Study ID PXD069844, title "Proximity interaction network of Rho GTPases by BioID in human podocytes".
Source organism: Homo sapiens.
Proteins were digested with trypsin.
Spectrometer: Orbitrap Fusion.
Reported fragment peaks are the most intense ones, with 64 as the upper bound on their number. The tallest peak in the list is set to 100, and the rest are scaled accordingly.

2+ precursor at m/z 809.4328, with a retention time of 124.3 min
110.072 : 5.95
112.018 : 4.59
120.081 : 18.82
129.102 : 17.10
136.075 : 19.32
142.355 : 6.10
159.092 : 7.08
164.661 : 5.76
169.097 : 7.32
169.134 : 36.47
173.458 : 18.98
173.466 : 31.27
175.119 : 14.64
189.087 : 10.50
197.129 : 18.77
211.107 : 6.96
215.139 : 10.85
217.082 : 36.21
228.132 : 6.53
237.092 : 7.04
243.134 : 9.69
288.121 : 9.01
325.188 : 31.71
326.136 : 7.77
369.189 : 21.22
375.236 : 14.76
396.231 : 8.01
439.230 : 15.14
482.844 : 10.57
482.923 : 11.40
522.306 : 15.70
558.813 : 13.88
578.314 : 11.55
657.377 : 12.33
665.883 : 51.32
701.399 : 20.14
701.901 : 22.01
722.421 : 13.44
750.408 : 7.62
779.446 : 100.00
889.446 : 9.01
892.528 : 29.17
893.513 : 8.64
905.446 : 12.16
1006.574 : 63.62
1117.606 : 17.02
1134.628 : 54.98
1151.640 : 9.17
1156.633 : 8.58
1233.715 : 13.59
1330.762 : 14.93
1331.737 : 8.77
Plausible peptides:
#1 SEAPVQNLGSLFSIR, probability 99%
Modifications: none
Chemical formula: C71H116N20O23
Monoisotopic mass: 1616.8522 Da
Cleavages seen: 11 of 14
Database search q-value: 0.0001
Organism: Homo sapiens
Measured neutral mass: 1616.851 Da
Order taken from the database: S1-E2, S10-L11, S13-I14
Ions assigned:
175.12	y1
375.24	y3
522.31	y4
722.42	y6
779.45	y7
892.53	y8
1006.57	y9
1134.63	y10
1233.72	y11
1330.76	y12
665.88	y12++
701.40	y13++
217.08	b2
288.12	b3
1117.61	y10-NH3
558.81	y10-H2O++
657.38	y12-NH3++
189.09	a2
169.10	int. AP
169.13	int. PV-CO
197.13	int. PV
325.19	int. PVQ
439.23	int. PVQN
120.08	Imm-F
701.90	y13++ isotope